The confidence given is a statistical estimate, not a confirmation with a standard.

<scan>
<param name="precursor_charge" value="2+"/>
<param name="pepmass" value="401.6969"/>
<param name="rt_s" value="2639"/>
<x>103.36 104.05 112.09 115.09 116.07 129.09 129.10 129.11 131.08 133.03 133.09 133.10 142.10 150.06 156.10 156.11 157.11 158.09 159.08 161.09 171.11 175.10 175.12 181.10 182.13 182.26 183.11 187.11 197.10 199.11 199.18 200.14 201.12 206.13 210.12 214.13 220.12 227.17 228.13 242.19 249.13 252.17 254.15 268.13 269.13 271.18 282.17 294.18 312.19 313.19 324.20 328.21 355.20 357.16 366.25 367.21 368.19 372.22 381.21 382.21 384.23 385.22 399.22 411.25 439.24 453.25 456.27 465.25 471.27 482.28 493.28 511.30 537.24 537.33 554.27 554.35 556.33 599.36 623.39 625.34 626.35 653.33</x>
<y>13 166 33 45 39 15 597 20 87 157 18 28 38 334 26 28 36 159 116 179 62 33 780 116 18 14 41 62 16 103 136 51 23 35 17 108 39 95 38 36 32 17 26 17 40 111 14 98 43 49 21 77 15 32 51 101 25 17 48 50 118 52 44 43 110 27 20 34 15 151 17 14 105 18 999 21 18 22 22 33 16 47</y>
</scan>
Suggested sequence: RGPQDVM
Assignment confidence: 0.80
Measured neutral mass: 801.379 Da
Peak labels: immonium M at 104.05, immonium R-NH3 at 112.09, a1 at 129.11, y1 at 150.06, b2-NH3 at 197.10, b2 at 214.13, b4(2+) at 220.12, y2 at 249.13, b5-NH3(2+) at 269.13, a4 at 411.25, b4 at 439.24, b5-NH3 at 537.24, b5 at 554.27, a6 at 625.34, b6 at 653.33

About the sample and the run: The study's record names Vibrio anguillarum and Elsinorevirus NO16. Sample details: strain: NO16; material: purified virions; extract: S-Trap trypsin digestion; genome: MH730557. Digestion of the proteins employed trypsin. MS2 spectra: HCD, acquired on Orbitrap Exploris 240.